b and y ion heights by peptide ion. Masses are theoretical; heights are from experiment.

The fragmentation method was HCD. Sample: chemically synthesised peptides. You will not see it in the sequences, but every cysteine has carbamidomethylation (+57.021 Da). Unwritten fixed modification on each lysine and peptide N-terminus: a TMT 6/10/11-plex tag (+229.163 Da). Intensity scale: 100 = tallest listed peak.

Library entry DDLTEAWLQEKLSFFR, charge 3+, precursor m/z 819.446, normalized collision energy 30
1) 175.119,67 [y1]
2) 345.197,67 [b1]
3) 460.224,100 [b2]
4) 513.819,67 [y6^2]
5) 803.398,67 [b5]
6) 827.469,67 [y11^2]
7) 874.436,100 [b6]
8) 894.483,33 [b11^2]
9) 951.025,67 [b12^2]
10) 999.057,100 [y14^2]
11) 1060.515,33 [b7]
12) 1141.609,67 [b15^2]

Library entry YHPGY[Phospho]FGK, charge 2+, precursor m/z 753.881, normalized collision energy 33
1) 376.276,18 [y1]
2) 393.234,54 [b1]
3) 433.297,8 [y2]
4) 489.238,14 [y6^2]
5) 530.292,100 [b2]
6) 557.768,20 [y7^2]
7) 580.366,8 [y3]
8) 627.345,3 [b3]
9) 684.367,2 [b4]
10) 823.395,5 [y4]
11) 880.417,15 [y5]
12) 927.396,4 [b5]
13) 977.469,91 [y6]
14) 1074.465,2 [b6]
15) 1114.528,12 [y7]
16) 1131.486,4 [b7]

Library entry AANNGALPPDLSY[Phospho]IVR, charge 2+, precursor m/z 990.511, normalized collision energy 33
1) 175.119,15 [y1]
2) 274.187,3 [y2]
3) 301.207,17 [b1]
4) 372.244,12 [b2]
5) 387.271,2 [y3]
6) 486.287,8 [b3]
7) 570.278,2 [y9^2]
8) 600.330,9 [b4]
9) 630.301,2 [y4]
10) 657.352,10 [b5]
11) 717.333,4 [y5]
12) 728.389,48 [b6]
13) 830.417,36 [y6]
14) 841.473,100 [b7]
15) 938.526,2 [b8]
16) 945.444,9 [y7]
17) 1042.497,9 [y8]
18) 1139.550,80 [y9]
19) 1150.605,13 [b10]
20) 1252.634,8 [y10]
21) 1263.689,2 [b11]
22) 1323.671,3 [y11]
23) 1380.692,4 [y12]
24) 1494.735,2 [y13]
25) 1608.778,2 [y14]
26) 1679.815,2 [y15]
27) 1805.904,2 [b15]

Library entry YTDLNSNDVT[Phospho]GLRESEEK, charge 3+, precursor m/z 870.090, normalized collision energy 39
1) 376.276,77 [y1]
2) 393.234,40 [b1]
3) 494.281,13 [b2]
4) 503.772,4 [y6^2]
5) 505.318,17 [y2]
6) 588.825,41 [y8^2]
7) 609.308,100 [b3]
8) 634.361,11 [y3]
9) 721.393,26 [y4]
10) 722.392,31 [b4]
11) 836.435,23 [b5]
12) 850.436,21 [y5]
13) 923.467,9 [b6]
14) 1037.510,7 [b7]
15) 1152.537,32 [b8]

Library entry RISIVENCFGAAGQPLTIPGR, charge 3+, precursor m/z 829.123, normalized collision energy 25
1) 175.119,6 [y1]
2) 232.140,2 [y2]
3) 329.193,55 [y3]
4) 377.235,23 [y7^2]
5) 386.271,2 [b1]
6) 399.774,3 [b5^2]
7) 441.264,1 [y8^2]
8) 442.277,10 [y4]
9) 464.295,11 [b6^2]
10) 505.293,1 [y10^2]
11) 521.316,6 [b7^2]
12) 543.325,14 [y5]
13) 601.332,29 [b8^2]
14) 656.409,5 [y6]
15) 674.866,25 [b9^2]
16) 703.377,32 [b10^2]
17) 738.895,58 [b11^2]
18) 753.462,100 [y7]
19) 774.414,56 [b12^2]
20) 798.540,4 [b5]
21) 802.924,19 [b13^2]
22) 866.954,98 [b14^2]
23) 881.520,10 [y8]
24) 915.480,2 [b15^2]
25) 938.542,39 [y9]
26) 972.022,11 [b16^2]
27) 1009.579,26 [y10]
28) 1022.546,16 [b17^2]
29) 1041.625,6 [b7]
30) 1079.088,18 [b18^2]
31) 1080.616,11 [y11]
32) 1137.637,25 [y12]
33) 1156.125,2 [b20^2]
34) 1201.656,3 [b8]
35) 1284.706,9 [y13]
36) 1405.746,2 [b10]
37) 1444.737,3 [y14]
38) 1476.783,5 [b11]
39) 1558.779,3 [y15]
40) 1604.842,3 [b13]
41) 1732.900,4 [b14]